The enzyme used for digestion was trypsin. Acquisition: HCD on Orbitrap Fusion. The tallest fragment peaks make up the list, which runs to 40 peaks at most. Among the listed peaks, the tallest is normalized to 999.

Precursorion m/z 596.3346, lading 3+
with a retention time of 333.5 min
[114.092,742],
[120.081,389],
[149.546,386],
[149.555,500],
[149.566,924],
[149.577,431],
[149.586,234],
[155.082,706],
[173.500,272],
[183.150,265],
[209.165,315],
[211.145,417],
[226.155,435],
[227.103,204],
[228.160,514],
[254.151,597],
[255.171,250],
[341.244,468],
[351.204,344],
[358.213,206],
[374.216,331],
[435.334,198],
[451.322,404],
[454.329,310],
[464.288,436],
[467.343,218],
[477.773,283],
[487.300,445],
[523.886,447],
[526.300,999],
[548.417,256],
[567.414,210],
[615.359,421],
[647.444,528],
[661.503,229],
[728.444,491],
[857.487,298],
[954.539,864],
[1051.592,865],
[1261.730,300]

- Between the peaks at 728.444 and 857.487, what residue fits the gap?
  gap=129.043; residue=glutamate (E); residue mass=129.043

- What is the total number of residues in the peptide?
  The peptide is 16 residues long.

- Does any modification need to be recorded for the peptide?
  The answer is yes: acetylation on the N-terminus.

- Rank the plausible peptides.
  (+42.01)-MVPGVPLPPEIQLAQR, high

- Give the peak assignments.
  254.151: int. VPG | 351.204: int. PGVP | 374.216: y3 | 464.288: int. PGVPL | 477.773: y8(2+) | 487.300: y4 | 526.300: y9(2+) | 615.359: y5 | 728.444: y6 | 857.487: y7 | 954.539: y8 | 1051.592: y9 | 1261.730: y11

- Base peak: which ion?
  You are looking at y9(2+) at m/z 526.300, which corresponds to the last 9 residues (PPEIQLAQR), charge 2+.

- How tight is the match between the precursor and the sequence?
  +0.5 ppm, based on a calculated m/z of 596.3343.

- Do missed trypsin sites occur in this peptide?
  No.